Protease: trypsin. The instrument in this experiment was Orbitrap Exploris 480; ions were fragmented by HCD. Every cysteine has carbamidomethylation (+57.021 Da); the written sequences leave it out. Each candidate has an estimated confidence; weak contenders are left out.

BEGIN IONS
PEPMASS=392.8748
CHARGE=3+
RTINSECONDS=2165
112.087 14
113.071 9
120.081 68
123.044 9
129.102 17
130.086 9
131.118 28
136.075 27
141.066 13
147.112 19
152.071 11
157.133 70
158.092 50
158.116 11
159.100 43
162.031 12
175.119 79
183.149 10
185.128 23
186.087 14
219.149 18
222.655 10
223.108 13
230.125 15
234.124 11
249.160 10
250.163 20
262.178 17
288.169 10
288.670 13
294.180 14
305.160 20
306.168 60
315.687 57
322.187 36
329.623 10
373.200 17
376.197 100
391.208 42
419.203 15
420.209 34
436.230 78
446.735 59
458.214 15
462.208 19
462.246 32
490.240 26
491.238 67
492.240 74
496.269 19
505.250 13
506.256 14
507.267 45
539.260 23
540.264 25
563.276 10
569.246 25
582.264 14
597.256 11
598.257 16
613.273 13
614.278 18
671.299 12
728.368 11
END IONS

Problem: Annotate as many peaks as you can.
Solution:
175.119  y1
222.655  y3²⁺
315.687  y5²⁺
373.200  y6²⁺
446.735  y7²⁺
496.269  y8²⁺
186.087  b2
728.368  y6-NH3
158.092  a2
112.087  immonium R-NH3
120.081  immonium F

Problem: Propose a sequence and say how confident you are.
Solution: NAVFDGELRR [0.99]